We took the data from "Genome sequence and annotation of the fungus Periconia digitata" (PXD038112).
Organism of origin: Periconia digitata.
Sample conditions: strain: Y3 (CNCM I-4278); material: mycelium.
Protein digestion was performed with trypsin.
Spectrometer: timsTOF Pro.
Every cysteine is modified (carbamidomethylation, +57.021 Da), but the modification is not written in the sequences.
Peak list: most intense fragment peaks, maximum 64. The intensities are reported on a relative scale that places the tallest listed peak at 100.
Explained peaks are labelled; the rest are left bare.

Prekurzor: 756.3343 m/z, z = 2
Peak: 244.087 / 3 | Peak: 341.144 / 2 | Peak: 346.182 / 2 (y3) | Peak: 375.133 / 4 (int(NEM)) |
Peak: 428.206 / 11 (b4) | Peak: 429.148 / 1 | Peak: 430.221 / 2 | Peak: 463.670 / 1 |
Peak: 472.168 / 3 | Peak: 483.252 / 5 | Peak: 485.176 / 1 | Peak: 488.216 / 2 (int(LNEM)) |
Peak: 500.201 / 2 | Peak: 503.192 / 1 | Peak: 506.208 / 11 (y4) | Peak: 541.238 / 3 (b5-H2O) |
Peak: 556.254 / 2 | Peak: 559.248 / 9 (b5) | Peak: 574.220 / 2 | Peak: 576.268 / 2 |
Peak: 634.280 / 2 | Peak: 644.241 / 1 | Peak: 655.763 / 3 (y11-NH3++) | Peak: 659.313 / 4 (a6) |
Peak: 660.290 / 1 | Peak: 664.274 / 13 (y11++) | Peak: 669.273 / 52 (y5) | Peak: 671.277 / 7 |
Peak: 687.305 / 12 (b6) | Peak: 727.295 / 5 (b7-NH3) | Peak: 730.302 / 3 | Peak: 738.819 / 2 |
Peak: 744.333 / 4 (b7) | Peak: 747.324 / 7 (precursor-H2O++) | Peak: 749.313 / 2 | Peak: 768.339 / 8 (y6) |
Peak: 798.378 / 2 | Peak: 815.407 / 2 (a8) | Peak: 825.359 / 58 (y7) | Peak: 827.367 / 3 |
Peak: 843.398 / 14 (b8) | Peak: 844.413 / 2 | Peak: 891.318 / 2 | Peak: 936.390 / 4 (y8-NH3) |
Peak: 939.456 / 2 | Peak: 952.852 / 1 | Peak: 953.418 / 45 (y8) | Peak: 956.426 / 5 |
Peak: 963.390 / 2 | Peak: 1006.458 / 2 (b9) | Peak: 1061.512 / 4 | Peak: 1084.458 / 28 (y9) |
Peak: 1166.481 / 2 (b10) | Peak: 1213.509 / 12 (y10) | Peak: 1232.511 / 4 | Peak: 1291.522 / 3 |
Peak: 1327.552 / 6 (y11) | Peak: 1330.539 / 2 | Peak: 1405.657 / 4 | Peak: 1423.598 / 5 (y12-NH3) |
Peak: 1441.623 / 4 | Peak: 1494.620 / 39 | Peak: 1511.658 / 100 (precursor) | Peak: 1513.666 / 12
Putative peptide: ALNEMQGVYCGNR
ID confidence: firm, 99%
Formula: C61H98N20O21S2
Matched intensity: 76%
Bonds covered: 9 of 12
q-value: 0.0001
Organism: Periconia digitata
Neutral mass: 1510.654 Da